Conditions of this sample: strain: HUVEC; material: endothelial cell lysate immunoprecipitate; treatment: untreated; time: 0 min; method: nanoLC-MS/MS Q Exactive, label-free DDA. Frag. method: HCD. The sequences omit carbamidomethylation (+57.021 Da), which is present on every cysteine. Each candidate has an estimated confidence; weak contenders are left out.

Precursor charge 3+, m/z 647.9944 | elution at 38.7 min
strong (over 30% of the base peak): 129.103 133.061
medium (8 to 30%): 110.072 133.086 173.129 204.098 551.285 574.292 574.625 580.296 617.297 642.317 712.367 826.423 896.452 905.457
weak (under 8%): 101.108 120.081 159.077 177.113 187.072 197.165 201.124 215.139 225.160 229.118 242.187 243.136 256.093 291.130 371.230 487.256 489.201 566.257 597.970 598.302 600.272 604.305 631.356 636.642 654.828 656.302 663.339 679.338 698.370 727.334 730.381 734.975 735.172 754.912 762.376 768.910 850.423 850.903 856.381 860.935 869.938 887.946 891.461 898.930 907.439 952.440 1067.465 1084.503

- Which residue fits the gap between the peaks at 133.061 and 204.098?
  The residue mass of alanine (A) is 71.037, which matches the gap of 71.037.

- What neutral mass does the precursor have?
  The calculation (m/z − 1.00728) × 3 returns 1940.961 Da.

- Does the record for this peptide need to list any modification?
  The answer is no.

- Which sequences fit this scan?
  KLEMDLKDLEAHIDSAN
Conf.: confident

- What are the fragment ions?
  133.061 is y1 | 617.297 is b5 | 110.072 is H immonium | 712.367 is b12 2+ | 642.317 is precursor-NH3 3+ | 905.457 is b16 2+ | 204.098 is y2 | 896.452 is b16-H2O 2+ | 826.423 is b14 2+ | 869.938 is b15 2+ | 242.187 is b2 | 243.136 is int. LE | 730.381 is b6 | 768.910 is b13 2+ | 215.139 is int. LE-CO | 860.935 is b15-H2O 2+ | 201.124 is int. DL-CO | 187.072 is y2-NH3 | 487.256 is b8 2+ | 663.339 is y12 2+ | 177.113 is b3-H2O 2+ | 654.828 is y12-NH3 2+ | 229.118 is int. DL | 1067.465 is y10-NH3 | 907.439 is y16 2+ | 600.272 is b5-NH3 | 371.230 is b3 | 727.334 is y7 | 898.930 is y16-NH3 2+ | 656.302 is y6 | 952.440 is y9-NH3 | 225.160 is b2-NH3 | 489.201 is int. LEMD | 856.381 is y8 | 101.108 is a1 | 159.077 is int. SA | 291.130 is y3

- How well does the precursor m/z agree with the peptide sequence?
  The m/z should be 647.9911 in theory, so the error is +5.2 ppm.

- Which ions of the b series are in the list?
  b2, b3, b5, b6, b8, b12, b13, b14, b15 and b16.

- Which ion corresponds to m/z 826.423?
  What appears at m/z 826.423 is b14 2+, namely the first 14 residues (KLEMDLKDLEAHID), charge 2+.

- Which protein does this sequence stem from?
  Myosin-9 (MYH9, P35579), residues 1614 to 1630.